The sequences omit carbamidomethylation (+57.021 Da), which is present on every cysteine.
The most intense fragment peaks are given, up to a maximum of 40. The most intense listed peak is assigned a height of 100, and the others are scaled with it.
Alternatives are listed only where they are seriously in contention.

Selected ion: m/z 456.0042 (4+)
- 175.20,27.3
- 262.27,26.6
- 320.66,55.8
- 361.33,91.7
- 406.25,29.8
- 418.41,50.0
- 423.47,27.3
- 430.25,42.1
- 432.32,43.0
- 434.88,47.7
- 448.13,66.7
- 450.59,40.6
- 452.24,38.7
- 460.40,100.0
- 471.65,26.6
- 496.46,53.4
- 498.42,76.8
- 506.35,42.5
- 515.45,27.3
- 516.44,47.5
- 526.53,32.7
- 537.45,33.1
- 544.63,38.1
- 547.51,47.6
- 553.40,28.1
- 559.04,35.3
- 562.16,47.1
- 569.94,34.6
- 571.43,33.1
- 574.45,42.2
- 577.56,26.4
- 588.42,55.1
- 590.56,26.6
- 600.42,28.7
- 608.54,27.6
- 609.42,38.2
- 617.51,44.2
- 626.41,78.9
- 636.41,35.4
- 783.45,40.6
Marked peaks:
175.20: y1
262.27: y2
361.33: y3
423.47: b8-H2O^2
432.32: b8^2
460.40: y4
496.46: b9^2
553.40: b10^2
588.42: y5
608.54: b11-H2O^2
617.51: b11^2
Best candidate: KAFKSSTIQNQQVVSR
Match probability: 99%
Modifications: none | Monoisotopic mass: 1819.9904 Da | Share of listed intensity explained: 30% | Protein match: Wiskott-Aldrich syndrome protein family member (LOC110074267, A0ABM5EVC0) | Organism: Pogona vitticeps | Observed mass: 1819.988 Da | Order not shown by the fragments: K1-I8

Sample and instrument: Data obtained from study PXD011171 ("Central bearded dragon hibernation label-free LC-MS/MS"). The sample comes from Pogona vitticeps. Digestion of the proteins employed trypsin. Acquired on Orbitrap Fusion Lumos. Fragment masses are of low resolution, good to about 0.5 m/z.